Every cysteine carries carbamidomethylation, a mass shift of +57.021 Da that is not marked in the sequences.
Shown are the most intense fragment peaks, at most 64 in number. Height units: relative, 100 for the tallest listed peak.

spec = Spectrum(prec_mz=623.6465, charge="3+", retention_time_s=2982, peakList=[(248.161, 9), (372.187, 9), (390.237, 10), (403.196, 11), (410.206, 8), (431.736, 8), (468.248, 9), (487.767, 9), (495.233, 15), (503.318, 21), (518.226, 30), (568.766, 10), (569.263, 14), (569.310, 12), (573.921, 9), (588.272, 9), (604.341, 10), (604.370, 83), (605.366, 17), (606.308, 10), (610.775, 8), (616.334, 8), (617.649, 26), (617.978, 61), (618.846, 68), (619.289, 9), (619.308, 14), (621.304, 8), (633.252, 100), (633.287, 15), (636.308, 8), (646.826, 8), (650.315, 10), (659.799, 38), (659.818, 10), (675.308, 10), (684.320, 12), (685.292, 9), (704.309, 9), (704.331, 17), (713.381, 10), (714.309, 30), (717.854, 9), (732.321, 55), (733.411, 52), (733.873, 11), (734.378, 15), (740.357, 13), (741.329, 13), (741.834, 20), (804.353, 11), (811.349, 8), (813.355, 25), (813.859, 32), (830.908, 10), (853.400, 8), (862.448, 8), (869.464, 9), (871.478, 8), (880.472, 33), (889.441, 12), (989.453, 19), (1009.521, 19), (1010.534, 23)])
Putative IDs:
#1 [Glu->pyro-Glu]-EYKDDVKEFETLAATK (confidence 75%)
#2 something unlisted (confidence 25%)
Precursor neutral mass: 1867.918 Da
Fragment ions: 248.161: y2, 390.237: y4, 403.196: b3, 431.736: y8-H2O²⁺, 495.233: b8²⁺, 503.318: y5, 518.226: b4, 568.766: b9²⁺, 569.263: b9²⁺ M+1, 569.310: y10²⁺, 604.370: y6, 617.649: precursor-H2O³⁺, 617.978: precursor-NH3³⁺, 618.846: y11²⁺, 633.252: b5, 633.287: b10²⁺, 714.309: b6-H2O, 732.321: b6, 733.411: y7, 733.873: y13²⁺, 734.378: y13²⁺ M+1, 740.357: b12²⁺, 853.400: b15-NH3²⁺, 880.472: y8, 989.453: b8, 1009.521: y9

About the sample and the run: Species: Adineta vaga. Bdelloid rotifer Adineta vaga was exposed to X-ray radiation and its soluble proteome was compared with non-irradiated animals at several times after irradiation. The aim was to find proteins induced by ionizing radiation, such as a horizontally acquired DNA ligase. Sample conditions: material: whole animal soluble protein extract. The protein sample was treated with trypsin for digestion. Run on timsTOF Pro.